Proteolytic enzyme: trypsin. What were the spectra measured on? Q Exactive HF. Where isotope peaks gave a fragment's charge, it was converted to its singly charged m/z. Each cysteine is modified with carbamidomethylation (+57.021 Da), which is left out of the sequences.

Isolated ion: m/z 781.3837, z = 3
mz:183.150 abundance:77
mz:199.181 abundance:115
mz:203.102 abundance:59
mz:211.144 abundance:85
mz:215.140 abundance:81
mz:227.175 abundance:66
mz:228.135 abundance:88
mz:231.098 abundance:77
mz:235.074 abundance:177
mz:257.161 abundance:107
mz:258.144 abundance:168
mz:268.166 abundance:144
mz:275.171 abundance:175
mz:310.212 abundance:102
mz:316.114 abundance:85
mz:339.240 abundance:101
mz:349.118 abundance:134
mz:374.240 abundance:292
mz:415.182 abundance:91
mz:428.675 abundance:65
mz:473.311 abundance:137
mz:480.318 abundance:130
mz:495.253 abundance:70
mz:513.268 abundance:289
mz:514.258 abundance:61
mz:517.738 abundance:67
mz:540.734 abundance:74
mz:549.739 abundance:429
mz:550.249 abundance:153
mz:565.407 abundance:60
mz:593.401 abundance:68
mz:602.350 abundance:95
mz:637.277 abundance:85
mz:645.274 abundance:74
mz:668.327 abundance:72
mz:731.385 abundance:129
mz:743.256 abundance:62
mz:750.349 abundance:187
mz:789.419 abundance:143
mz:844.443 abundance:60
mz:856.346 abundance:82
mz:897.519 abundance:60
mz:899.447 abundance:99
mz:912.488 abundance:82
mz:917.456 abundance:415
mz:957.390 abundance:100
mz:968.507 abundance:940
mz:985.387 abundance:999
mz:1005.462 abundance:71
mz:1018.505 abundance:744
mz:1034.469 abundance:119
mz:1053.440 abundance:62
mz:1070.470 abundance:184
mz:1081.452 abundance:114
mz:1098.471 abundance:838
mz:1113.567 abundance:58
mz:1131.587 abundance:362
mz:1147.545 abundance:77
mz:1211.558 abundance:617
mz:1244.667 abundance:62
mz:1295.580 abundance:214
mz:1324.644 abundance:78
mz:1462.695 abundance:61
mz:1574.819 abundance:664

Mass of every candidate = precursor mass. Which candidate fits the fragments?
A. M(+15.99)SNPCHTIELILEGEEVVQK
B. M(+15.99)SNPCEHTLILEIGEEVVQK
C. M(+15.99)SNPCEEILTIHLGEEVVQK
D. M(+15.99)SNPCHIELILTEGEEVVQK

Candidate D: M(+15.99)SNPCHIELILTEGEEVVQK.

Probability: 99%
Annotated peaks:
ion	m/z
b8	985.387
b9	1098.471
y9	1018.505
b10	1211.558
b9^2	549.739
y8	917.456
y10	1131.587
y3	374.240
a9	1070.470
b2	235.074
y2	275.171
y2-NH3	258.144
y4	473.311
b3	349.118
y6	731.385
b9-CH4SO	1034.469
int(LI-CO)	199.181
b9-NH3	1081.452
y2-H2O	257.161
a8	957.390
y8-H2O	899.447
y5	602.350
int(GEEV)	415.182
int(VQ)	228.135
int(PCHIE)	637.277
int(EGE)	316.114
b7	856.346
int(LT)	215.140
b11	1324.644
int(TE)	231.098
b9-H2O^2	540.734
int(LI)	227.175
b7^2	428.675
b6	743.256
y11	1244.667
int(TE-CO)	203.102
y10-H2O	1113.567